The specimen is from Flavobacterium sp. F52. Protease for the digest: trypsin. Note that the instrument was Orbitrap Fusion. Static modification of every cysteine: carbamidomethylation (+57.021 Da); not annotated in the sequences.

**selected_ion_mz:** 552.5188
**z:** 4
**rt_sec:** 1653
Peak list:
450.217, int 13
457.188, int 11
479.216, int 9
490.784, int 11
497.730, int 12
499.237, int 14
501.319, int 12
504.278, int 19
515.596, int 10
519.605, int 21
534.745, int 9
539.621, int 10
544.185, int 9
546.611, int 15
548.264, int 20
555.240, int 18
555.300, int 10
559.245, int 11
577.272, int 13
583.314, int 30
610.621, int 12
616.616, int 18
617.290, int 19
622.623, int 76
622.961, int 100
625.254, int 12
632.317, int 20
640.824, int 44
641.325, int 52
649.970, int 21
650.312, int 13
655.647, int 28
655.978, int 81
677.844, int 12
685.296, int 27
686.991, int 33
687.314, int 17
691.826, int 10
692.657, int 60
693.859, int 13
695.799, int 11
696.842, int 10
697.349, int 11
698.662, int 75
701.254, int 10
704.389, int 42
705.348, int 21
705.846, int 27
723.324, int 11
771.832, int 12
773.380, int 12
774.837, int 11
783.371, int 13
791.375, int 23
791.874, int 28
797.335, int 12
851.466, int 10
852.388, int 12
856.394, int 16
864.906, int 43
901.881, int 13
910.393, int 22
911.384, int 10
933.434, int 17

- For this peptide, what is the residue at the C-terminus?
  Residue: lysine (K).

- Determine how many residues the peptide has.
  It contains 19 residues.

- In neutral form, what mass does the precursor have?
  2206.046 Da = 4 × (m/z − 1.00728).

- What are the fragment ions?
  y4 = 504.278, prec-NH3++++ = 548.264, y10++ = 583.314, y16+++ = 622.623, y16+++ isotope = 622.961, y11-NH3++ = 632.317, y11++ = 640.824, y11++ isotope = 641.325, y17+++ = 655.647, y12-NH3++ = 696.842, y12-NH3++ isotope = 697.349, y18+++ = 698.662, y6 = 704.389, y12++ = 705.348, y12++ isotope = 705.846, y14++ = 791.375, y14++ isotope = 791.874, y7 = 851.466, b15++ = 852.388, y15-NH3++ = 856.394, y15++ = 864.906, y16++ = 933.434

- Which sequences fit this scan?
  IEVHFGDEN(deam)GEKFSLNDKK
Conf.: 98%
Next best: n/a

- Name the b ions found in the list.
  b15.

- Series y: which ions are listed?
  y4, y6, y7, y10, y11, y12, y14, y15, y16, y17 and y18.